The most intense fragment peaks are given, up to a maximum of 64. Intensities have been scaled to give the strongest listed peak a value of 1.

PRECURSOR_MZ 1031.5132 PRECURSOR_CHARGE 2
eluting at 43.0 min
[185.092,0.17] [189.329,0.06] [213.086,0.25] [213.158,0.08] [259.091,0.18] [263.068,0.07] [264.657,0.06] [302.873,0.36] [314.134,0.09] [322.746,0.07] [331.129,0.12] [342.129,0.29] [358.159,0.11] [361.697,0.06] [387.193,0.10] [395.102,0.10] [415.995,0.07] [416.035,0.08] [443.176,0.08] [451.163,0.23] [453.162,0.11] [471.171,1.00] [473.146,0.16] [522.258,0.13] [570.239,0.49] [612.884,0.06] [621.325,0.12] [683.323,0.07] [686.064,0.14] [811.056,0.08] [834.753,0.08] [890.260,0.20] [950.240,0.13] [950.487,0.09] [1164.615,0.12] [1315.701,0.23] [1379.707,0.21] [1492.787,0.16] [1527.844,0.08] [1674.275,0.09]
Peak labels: a2 = 185.092; b2 = 213.086; int(VI) = 213.158; int(EE) = 259.091; int(DM[Oxidation]) = 263.068; a3 = 314.134; b3 = 342.129; int(EEV) = 358.159; a4 = 443.176; b4-H2O = 453.162; b4 = 471.171; y4 = 522.258; b5 = 570.239; y5 = 621.325; b6 = 683.323; y8 = 950.487; y10 = 1164.615; y12-CH4SO = 1315.701; y12 = 1379.707; y13 = 1492.787
Putative peptide: [Delta:H(2)C(2)]-DAEEVISQTIDTIVDM[Oxidation]IK
Certainty: strong
Alternative assignments: none
Modifications: an acetaldehyde adduct on the N-terminus and oxidation on M16
Theoretical neutral mass: 2061.0188 Da
Intensity explained: 63%
Backbone bonds with an ion: 9 of 17
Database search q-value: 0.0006
Order not shown by the fragments: D1-A2, S7-Q8, T9-I10, D11-I13, D15-K18

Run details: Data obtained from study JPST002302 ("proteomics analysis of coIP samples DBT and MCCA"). Taxon: Mus musculus. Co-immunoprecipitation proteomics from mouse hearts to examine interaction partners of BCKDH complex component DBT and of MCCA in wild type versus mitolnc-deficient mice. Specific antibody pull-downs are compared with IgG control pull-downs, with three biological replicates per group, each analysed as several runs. Protein digestion was performed with trypsin. Spectra from Q Exactive, fragmentation method HCD.